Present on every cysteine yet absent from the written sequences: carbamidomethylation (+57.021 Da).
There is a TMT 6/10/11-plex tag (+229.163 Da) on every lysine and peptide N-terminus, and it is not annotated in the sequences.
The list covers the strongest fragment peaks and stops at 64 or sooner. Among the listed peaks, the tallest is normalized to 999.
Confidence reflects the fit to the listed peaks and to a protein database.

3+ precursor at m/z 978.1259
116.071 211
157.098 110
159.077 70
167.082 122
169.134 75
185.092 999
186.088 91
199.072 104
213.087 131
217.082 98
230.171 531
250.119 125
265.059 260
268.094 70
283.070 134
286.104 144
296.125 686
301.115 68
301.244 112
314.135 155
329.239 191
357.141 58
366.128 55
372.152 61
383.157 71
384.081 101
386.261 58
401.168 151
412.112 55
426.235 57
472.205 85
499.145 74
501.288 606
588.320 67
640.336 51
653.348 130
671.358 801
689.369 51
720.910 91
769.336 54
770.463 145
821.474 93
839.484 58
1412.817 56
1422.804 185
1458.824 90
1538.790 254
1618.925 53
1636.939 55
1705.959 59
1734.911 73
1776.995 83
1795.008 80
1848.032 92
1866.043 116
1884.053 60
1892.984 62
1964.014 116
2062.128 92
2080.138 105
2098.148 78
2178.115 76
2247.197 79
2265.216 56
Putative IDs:
* VGDST(+79.97)PVSEKPVSAAVDANASES(+79.97)P: 75%
* VGDSTPVS(+79.97)EKPVSAAVDANASES(+79.97)P: 20%
Measured neutral mass: 2931.356 Da
Fragment annotation (best match): y2-98 = 185.092, b5-98 = 671.358, b3 = 501.288, tag ion = 230.171, y2-18 = 265.059, b10 = 1538.790, y1 = 116.071, b1 = 329.239, y3-98 = 314.135, y4-98 = 401.168, internal PVSEK = 770.463, y2 = 283.070, b15 = 1964.014, b15-98 = 1866.043, a1 = 301.244, b17-98 = 2080.138, internal SE-18 = 199.072, internal DST(+79.97) = 384.081, internal SE = 217.082, b10-98^2 = 720.910, internal AN = 186.088, y5-98 = 472.205, b14-98 = 1795.008, b17 = 2178.115, y4 = 499.145, b12 = 1734.911, internal SA = 159.077, internal DAN = 301.115, b4 = 588.320, b14 = 1892.984, internal DANA = 372.152, b2 = 386.261, internal PVSAA = 426.235, b19-98 = 2265.216, y3 = 412.112, b12-98 = 1636.939, b5 = 769.336

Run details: Taxon: Homo sapiens. Experimental condition: strain: iPSC line with NKX2-1 GFP and SFTPC tdTomato reporters; material: iPSC-derived alveolar epithelial type 2 cells; genotype: doxycycline-inducible KRAS G12D in AAVS1; extract: phosphopeptide enrichment; tmt mix: doxycycline vs vehicle. The digesting enzyme was trypsin. Instrument used: Q Exactive HF-X. These are deconvoluted peaks, so an ion of higher charge, the precursor included, can appear at its 1+ m/z.